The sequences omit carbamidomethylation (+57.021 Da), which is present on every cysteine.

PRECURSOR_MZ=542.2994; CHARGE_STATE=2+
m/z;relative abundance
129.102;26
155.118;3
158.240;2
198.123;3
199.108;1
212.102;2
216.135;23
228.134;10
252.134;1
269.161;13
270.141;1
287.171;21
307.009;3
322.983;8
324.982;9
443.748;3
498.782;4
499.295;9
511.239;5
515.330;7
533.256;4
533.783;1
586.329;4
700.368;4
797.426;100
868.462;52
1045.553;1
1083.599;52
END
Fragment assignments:
m/z 499.295: y5
m/z 586.329: y6
m/z 700.368: y7
m/z 797.426: y8
m/z 868.462: y9
m/z 498.782: y10++
m/z 216.135: b2
m/z 287.171: b3
m/z 198.123: b2-H2O
m/z 199.108: b2-NH3
m/z 269.161: b3-H2O
m/z 270.141: b3-NH3
m/z 533.783: parent-NH3++
m/z 212.102: int(PN)
m/z 228.134: int(VAG)
Sequences that fit:
* SKAPNSPVAGR | high
Modifications: none
Chemical formula: C45H78N16O15
Intensity explained: 67%
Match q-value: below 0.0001
Source protein: Phosphate acetyltransferase (pta, P0A9M8)
Species: Escherichia coli
Neutral mass: 1082.584 Da
Residues whose order the peaks leave open: P7-R11

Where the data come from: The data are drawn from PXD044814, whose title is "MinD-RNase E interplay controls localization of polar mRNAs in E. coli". Sample species: Escherichia coli. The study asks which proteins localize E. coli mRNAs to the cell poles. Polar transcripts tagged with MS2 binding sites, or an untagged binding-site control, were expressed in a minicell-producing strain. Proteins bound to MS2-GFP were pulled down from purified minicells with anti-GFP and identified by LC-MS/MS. Sample conditions: strain: chi1488 (minicell-producing); material: minicells (cell poles); extract: anti-GFP pull-down of MS2-GFP-bound RNA, on-bead tryptic digest. Cleavage enzyme: trypsin. MS used: Q Exactive Plus. These are deconvoluted peaks, so an ion of higher charge, the precursor included, can appear at its 1+ m/z.